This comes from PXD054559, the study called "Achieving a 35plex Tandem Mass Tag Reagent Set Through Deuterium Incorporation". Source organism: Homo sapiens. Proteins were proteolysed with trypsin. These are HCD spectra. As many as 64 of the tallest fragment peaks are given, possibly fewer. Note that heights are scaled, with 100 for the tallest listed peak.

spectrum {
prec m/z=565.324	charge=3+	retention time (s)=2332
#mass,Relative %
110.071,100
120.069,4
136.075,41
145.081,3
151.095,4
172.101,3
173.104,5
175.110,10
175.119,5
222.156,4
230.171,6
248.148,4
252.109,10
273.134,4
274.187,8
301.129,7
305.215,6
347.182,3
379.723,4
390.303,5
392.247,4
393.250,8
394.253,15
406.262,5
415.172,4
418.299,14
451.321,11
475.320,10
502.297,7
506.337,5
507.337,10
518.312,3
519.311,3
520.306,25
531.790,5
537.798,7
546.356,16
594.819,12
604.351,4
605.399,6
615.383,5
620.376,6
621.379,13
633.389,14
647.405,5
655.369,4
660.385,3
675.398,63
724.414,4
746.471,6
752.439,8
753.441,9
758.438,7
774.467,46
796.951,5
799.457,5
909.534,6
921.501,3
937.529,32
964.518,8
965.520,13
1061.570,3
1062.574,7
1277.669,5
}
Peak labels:
110.071 → H immonium
520.306 → b2
633.389 → b3
274.187 → y2
964.518 → y8
752.439 → y6
502.297 → y4
305.215 → whole tag
605.399 → a3
615.383 → y5
406.262 → b1
175.119 → y1
1061.570 → y9
ID: [+304.2071]-TNLPPDHLVEVR (prob. 0.99)
Molecular formula: C69[13C]7H125N19[15N]2O22
Bonds covered: 9 of 11
Protein: Oxysterol-binding protein-related protein 11 (OSBPL11, Q9BXB4)
Protein positions: 210-221
Organism: Homo sapiens
Residues whose order the peaks leave open: P5-D6, V9-E10